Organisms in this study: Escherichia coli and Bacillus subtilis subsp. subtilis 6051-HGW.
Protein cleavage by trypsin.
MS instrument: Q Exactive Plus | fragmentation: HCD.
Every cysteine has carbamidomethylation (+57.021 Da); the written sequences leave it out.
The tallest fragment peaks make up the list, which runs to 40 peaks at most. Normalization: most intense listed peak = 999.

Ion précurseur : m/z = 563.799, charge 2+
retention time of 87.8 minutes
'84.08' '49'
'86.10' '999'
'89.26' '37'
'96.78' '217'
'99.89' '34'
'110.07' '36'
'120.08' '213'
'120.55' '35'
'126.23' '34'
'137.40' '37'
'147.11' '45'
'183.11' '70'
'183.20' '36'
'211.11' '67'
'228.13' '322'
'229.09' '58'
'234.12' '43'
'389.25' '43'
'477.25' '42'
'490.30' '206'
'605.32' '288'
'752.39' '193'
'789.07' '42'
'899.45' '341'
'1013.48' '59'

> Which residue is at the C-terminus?
It is arginine (R).

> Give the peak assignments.
86.10 is imm(L/I); 120.08 is imm(F); 211.11 is b2-NH3; 228.13 is b2; 389.25 is y3; 490.30 is y4; 605.32 is y5; 752.39 is y6; 899.45 is y7

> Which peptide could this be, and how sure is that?
* INFFDTTLR, very high, 99%